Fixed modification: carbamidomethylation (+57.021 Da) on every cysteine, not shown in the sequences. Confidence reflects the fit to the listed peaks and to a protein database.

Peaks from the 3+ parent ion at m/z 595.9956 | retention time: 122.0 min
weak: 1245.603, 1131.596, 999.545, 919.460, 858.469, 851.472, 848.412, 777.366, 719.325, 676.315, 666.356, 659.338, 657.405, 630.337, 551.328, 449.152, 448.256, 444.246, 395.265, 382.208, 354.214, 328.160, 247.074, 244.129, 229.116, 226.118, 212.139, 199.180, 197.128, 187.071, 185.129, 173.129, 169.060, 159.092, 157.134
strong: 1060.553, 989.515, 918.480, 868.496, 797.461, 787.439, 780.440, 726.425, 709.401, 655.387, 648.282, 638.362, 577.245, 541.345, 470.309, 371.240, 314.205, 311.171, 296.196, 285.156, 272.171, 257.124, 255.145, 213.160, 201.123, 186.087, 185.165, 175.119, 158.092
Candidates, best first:
* VLTVKDMMAAANAVVPR, near certain
PTMs: none; Chemical formula: C77H136N22O22S2; Precursor error: +0.5 ppm; Share of listed intensity explained: 83%; Cleavages seen: 13 of 16; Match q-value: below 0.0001; Protein match: Rhodanese-like domain protein (SPO2945, Q5LPA3); Residues: 2-18; Species: Ruegeria pomeroyi; Observed mass: 1784.965 Da; Residues whose order the peaks leave open: V1-L2, V4-K5, D6-M7
Explained peaks: 175.119: y1; 272.171: y2; 371.240: y3; 470.309: y4; 541.345: y5; 655.387: y6; 726.425: y7; 797.461: y8; 868.496: y9; 999.545: y10; 1245.603: y12; 213.160: b2; 314.205: b3; 787.439: b7; 918.480: b8; 989.515: b9; 1060.553: b10; 1131.596: b11; 158.092: y1-NH3; 255.145: y2-NH3; 354.214: y3-NH3; 638.362: y6-NH3; 709.401: y7-NH3; 780.440: y8-NH3; 851.472: y9-NH3; 296.196: b3-H2O; 395.265: b4-H2O; 185.165: a2; 173.129: int(TV-CO); 186.087: int(AN); 197.128: int(VP); 201.123: int(TV); 244.129: int(KD); 247.074: int(DM); 257.124: int(AAN); 285.156: int(NAV); 328.160: int(AAAN); 444.246: int(TVKD); 449.152: int(DMMA)

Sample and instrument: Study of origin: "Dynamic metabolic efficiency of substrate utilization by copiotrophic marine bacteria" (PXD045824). Organisms in this study: Alteromonas macleodii and Ruegeria pomeroyi DSS-3. Recorded for this sample: strain: DSS-3; material: cells; medium: glucose + acetate. Protein digestion was performed with trypsin. Mass spectrometer: Orbitrap Fusion.